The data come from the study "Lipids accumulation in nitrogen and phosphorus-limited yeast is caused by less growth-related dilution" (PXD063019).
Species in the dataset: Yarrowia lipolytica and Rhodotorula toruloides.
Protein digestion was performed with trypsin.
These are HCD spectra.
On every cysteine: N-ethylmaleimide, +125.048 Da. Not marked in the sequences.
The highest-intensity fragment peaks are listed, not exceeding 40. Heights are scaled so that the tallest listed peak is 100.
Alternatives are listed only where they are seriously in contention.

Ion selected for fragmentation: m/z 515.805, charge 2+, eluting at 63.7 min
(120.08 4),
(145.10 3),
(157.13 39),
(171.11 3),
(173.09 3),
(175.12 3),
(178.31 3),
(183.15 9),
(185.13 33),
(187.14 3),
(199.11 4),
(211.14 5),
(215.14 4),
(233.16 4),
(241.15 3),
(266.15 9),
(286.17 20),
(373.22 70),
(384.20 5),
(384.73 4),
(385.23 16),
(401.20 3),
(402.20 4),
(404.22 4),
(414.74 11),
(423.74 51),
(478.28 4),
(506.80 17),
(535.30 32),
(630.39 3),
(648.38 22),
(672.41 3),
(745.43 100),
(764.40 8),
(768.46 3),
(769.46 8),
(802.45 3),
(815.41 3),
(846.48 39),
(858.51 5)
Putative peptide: AITPLGGFVR
Probability correct: 99%
PTMs: none
Calculated mass: 1029.5971 Da
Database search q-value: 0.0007
Measured neutral mass: 1029.595 Da
Matched peaks:
120.08  immonium F
157.13  a2
171.11  int. LG
175.12  y1
183.15  int. PL-CO
185.13  b2
187.14  int. IT-CO
199.11  int. TP
211.14  int. PL
215.14  int. IT
286.17  b3
373.22  y7²⁺
404.22  y3-NH3
414.74  y8-H2O²⁺
423.74  y8²⁺
478.28  y4
506.80  precursor-H2O²⁺
535.30  y5
648.38  y6
745.43  y7
846.48  y8